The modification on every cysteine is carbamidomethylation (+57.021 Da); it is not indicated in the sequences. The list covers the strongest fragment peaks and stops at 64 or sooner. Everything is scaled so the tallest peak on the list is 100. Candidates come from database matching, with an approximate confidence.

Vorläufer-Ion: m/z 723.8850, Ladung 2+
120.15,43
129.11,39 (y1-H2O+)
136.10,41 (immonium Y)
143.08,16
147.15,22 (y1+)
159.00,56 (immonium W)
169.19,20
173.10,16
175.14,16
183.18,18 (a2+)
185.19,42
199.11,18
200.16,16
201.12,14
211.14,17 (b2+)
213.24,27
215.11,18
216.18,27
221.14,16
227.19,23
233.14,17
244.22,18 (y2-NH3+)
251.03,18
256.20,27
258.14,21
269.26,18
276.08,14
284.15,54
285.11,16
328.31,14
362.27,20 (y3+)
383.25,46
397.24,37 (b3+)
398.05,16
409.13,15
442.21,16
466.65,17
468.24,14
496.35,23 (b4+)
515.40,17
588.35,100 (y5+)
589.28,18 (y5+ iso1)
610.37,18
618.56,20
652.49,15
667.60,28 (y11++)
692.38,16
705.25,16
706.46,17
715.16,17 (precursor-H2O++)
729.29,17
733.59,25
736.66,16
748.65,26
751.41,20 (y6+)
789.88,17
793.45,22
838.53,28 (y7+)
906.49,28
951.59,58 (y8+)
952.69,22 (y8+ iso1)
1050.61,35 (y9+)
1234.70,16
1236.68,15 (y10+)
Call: LPWVISYPETNK, very high
Modified residues: none | Elemental formula: C69H103N15O19 | Monoisotopic mass: 1445.7555 Da | Mass error: -0.0 ppm | From protein: Polyribonucleotide nucleotidyltransferase (pnp, P57454) | Residues: 229-240 | Neutral mass: 1445.755 Da

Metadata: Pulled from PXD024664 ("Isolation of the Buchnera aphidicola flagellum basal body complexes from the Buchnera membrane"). Sample species: Buchnera aphidicola str. APS (Acyrthosiphon pisum). Sample details: strain: APS (symbiont of Acyrthosiphon pisum); material: Buchnera cells isolated from pea aphids; host: Acyrthosiphon pisum line LSR1, 4th instar. Enzyme used for proteolysis: trypsin. Measurements were performed with Orbitrap Fusion as the instrument. Low-resolution MS/MS; allow 0.5 m/z on fragment masses.